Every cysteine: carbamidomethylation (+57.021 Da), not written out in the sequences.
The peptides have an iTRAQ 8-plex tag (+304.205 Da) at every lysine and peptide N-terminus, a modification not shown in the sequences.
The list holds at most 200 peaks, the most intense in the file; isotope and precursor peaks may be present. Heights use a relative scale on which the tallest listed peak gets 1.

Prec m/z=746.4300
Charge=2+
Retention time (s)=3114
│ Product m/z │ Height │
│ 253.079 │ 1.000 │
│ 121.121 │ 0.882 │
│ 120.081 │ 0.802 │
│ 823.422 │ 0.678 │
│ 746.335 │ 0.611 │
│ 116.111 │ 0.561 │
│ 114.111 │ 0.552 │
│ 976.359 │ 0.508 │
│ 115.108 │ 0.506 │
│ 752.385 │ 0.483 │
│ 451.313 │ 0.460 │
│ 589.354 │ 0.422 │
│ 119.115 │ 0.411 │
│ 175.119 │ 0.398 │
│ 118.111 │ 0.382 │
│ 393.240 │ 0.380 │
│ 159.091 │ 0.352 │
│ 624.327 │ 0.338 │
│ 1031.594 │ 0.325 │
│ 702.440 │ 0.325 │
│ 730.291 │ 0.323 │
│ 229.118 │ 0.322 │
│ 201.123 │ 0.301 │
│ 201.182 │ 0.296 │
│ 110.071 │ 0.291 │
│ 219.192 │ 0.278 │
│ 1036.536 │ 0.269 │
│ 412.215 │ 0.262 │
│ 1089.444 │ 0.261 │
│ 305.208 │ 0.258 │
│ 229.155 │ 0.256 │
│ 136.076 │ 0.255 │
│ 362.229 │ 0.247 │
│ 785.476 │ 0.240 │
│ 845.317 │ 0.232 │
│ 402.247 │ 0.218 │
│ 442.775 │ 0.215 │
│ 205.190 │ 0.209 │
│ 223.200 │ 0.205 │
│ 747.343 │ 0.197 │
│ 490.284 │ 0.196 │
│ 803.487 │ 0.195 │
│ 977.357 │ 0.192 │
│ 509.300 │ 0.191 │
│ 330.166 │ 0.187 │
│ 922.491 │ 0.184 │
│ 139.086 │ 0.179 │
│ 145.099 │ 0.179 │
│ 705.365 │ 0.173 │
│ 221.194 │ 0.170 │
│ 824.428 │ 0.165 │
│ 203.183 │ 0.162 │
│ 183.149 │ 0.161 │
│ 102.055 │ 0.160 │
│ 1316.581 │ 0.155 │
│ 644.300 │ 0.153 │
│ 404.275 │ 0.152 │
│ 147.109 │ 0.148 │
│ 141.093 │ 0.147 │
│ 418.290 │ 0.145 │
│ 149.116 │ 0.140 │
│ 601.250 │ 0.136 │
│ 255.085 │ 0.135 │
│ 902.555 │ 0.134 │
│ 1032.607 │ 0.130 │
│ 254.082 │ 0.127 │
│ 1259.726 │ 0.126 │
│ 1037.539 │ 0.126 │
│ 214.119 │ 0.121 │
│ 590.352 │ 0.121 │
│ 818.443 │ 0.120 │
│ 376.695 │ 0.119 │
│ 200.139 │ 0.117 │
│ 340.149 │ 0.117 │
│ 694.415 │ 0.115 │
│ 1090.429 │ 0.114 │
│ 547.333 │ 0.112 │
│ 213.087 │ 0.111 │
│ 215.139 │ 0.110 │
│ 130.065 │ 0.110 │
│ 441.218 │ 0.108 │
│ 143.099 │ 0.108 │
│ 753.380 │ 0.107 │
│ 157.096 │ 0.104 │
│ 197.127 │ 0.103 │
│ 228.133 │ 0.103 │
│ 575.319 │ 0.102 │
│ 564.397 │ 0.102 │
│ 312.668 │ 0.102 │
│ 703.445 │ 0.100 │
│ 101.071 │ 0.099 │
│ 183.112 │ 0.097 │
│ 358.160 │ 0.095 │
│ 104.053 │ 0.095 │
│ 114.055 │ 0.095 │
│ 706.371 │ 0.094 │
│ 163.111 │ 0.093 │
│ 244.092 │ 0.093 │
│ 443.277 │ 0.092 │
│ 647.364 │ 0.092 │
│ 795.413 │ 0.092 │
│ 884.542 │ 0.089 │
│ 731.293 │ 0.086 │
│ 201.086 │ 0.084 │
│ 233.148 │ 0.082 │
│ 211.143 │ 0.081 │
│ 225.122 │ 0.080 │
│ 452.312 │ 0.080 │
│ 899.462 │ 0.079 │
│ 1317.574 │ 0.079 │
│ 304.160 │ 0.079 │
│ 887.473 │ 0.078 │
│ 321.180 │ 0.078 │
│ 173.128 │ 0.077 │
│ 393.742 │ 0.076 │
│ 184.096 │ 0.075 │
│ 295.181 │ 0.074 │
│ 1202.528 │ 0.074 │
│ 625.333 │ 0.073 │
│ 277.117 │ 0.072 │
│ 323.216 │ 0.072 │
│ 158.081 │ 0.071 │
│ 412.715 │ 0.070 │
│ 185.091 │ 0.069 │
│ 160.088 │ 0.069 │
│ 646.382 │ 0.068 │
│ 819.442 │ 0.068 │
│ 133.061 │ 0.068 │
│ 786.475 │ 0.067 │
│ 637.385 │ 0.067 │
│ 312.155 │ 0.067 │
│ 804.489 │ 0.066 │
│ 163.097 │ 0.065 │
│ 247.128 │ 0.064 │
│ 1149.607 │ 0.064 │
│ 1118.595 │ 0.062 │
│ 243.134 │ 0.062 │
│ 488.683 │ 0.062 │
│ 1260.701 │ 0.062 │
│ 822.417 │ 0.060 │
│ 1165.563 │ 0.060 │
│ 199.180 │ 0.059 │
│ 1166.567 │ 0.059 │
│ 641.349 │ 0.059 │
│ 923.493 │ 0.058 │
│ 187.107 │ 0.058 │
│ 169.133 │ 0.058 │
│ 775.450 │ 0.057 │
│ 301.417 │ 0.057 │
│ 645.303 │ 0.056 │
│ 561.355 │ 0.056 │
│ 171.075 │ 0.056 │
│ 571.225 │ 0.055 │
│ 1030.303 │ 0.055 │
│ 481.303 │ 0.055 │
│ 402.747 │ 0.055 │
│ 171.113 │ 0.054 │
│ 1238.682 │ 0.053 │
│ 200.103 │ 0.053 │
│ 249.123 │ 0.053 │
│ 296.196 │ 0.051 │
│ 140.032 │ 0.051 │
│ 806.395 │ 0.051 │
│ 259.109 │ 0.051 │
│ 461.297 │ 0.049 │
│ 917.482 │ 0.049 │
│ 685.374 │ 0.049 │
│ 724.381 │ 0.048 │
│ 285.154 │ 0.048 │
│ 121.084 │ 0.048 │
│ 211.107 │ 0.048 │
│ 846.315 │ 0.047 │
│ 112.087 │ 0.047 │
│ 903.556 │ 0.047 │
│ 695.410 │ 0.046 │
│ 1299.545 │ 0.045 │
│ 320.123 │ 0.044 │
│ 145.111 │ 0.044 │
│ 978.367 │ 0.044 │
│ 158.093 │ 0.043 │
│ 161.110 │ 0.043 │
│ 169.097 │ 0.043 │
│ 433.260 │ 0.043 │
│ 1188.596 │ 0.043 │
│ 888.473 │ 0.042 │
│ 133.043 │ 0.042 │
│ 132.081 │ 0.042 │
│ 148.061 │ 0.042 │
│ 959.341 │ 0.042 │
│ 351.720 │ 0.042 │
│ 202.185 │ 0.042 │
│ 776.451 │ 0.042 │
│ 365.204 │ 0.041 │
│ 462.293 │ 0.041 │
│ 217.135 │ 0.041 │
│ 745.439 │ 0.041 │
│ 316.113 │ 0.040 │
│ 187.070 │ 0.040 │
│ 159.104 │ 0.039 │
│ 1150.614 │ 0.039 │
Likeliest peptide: GQVITVEIDLT (firm)
Modified residues: only the fixed ones
Formula: C59[13C]7H114N15[15N]O22
Calculated mass: 1490.8499 Da
Mass error: -3.0 ppm
Matched intensity: 24%
Bond coverage: 8 of 10
Species: Penaeus vannamei
Specificity: one end was not made by the enzyme
Stretches of unproven order: I8-D9, L10-T11
Matched peaks: 101.07: Imm-Q; 102.06: y1-18; 114.11: tag reporter; 115.11: tag reporter; 116.11: tag reporter; 118.11: tag reporter; 119.12: tag reporter; 121.12: tag reporter; 215.14: y2-18; 233.15: y2; 305.21: tag ion; 330.17: y3-18; 362.23: b1; 462.29: a2; 490.28: b2; 561.36: a3; 589.35: b3; 590.35: b3 M+1; 702.44: b4; 703.45: b4 M+1; 785.48: b5-18; 786.48: b5-18 M+1; 803.49: b5; 804.49: b5 M+1; 884.54: b6-18; 902.56: b6; 903.56: b6 M+1; 1031.59: b7

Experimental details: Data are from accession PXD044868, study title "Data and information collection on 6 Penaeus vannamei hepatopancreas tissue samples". Biological source: Penaeus vannamei. The sample: material: hepatopancreas; treatment: white spot syndrome virus infection; time: 12 h post infection. Digestion was done with trypsin. Which instrument? Q Exactive HF.